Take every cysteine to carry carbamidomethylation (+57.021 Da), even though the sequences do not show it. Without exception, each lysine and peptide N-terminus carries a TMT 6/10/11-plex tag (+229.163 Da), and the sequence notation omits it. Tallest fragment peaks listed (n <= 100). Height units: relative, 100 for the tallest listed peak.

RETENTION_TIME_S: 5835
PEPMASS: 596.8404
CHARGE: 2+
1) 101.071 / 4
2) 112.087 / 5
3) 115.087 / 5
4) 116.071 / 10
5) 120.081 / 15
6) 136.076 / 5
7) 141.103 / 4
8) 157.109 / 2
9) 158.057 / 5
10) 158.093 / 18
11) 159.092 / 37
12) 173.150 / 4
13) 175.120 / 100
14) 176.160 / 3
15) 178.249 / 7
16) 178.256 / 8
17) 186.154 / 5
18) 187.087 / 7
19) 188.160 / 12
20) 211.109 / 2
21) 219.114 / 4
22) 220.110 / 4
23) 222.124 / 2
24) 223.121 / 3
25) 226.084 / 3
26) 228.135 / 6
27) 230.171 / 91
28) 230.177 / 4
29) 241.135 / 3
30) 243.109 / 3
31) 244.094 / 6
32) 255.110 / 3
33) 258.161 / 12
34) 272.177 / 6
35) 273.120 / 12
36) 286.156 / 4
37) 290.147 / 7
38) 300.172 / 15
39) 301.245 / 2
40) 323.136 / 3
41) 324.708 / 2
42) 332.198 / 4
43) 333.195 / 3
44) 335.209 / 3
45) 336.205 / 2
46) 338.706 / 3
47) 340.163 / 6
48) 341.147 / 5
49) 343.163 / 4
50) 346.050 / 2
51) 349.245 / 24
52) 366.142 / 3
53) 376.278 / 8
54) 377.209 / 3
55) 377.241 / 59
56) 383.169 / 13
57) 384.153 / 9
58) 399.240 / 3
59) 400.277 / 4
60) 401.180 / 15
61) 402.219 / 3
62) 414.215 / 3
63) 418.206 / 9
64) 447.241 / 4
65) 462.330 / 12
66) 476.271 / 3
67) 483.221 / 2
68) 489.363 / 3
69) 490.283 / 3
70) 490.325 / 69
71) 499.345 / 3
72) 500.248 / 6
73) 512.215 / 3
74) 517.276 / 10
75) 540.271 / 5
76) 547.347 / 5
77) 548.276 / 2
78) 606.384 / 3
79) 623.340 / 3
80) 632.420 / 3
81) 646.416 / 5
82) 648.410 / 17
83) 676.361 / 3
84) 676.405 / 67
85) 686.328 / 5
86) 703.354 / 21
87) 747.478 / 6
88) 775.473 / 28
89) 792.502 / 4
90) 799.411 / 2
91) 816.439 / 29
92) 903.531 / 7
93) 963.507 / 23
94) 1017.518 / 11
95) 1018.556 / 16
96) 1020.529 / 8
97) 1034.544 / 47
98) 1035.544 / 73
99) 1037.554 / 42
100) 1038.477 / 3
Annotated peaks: 175.120 (y1 +R) | 290.147 (y2 +D) | 418.206 (y3 +Q) | 517.276 (y4 +V) | 703.354 (y5 +W) | 816.439 (y6 +L) | 377.241 (b1 +F) | 490.325 (b2 +L) | 676.405 (b3 +W) | 775.473 (b4 +V) | 903.531 (b5 +Q) | 1018.556 (b6 +D) | 157.109 (y1-18) | 158.093 (y1-17) | 273.120 (y2-17) | 401.180 (y3-17) | 500.248 (y4-17) | 686.328 (y5-17) | 799.411 (y6-17) | 349.245 (a1) | 462.330 (a2) | 648.410 (a3) | 747.478 (a4) | 228.135 (int. VQ) | 244.094 (int. QD) | 258.161 (int. WV-28) | 272.177 (int. LW-28) | 286.156 (int. WV) | 300.172 (int. LW) | 343.163 (int. VQD) | 399.240 (int. LWV) | 414.215 (int. WVQ) | 101.071 (immonium Q) | 112.087 (immonium R-17) | 120.081 (immonium F) | 159.092 (immonium W) | 230.171 (tag ion)
Proposed sequence: FLWVQDR
Confidence: 99%
Modified residues: only the fixed ones; Chemical formula: C54[13C]4H86N13[15N]O13; Monoisotopic mass: 1191.6603 Da; Mass error: +5.0 ppm; Bond coverage: 6 of 6; Organism: Desulfitobacterium hafniense; Observed mass: 1191.666 Da; Order taken from the database: none

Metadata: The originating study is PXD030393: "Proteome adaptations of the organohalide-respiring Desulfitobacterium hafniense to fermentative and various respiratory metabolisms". The sample was taken from Desulfitobacterium hafniense DCB-2. Experimental condition: strain: DCB-2; material: cells; extract: OFF-Gel peptide fraction; fraction: 06. Protease: trypsin. Spectra were acquired by HCD fragmentation; the instrument was Orbitrap Fusion Lumos.